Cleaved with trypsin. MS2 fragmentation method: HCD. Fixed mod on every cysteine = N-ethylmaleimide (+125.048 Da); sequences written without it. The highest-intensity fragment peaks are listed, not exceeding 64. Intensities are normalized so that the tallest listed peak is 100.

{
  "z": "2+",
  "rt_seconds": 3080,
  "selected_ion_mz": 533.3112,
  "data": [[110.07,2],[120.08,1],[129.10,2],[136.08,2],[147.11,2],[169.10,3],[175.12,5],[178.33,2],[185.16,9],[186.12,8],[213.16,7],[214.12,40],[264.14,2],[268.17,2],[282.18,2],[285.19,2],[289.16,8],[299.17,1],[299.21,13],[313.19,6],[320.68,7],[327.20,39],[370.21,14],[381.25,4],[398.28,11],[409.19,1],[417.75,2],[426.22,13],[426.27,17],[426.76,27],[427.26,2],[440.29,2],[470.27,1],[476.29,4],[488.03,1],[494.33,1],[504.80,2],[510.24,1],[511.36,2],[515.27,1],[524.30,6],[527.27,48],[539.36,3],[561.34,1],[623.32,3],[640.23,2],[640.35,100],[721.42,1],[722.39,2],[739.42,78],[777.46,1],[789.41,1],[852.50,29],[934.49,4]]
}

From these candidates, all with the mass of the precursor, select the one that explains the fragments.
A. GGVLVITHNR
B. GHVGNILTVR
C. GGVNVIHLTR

A; GGVLVITHNR. Matched fragment ions of the b and y series: 17 for A, 2 for B and 6 for C.

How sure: confident
Fragment ions: 175.12 y1 | 289.16 y2 | 426.22 y3 | 527.27 y4 | 640.35 y5 | 320.68 y5(2+) | 739.42 y6 | 370.21 y6(2+) | 852.50 y7 | 426.76 y7(2+) | 476.29 y8(2+) | 504.80 y9(2+) | 214.12 b3 | 327.20 b4 | 426.27 b5 | 539.36 b6 | 777.46 b8 | 409.19 y3-NH3 | 510.24 y4-NH3 | 623.32 y5-NH3 | 722.39 y6-NH3 | 417.75 y7-H2O(2+) | 186.12 a3 | 299.21 a4 | 398.28 a5 | 511.36 a6 | 524.30 p-H2O(2+) | 185.16 internal VL-CO | 213.16 internal VL | 110.07 imm. H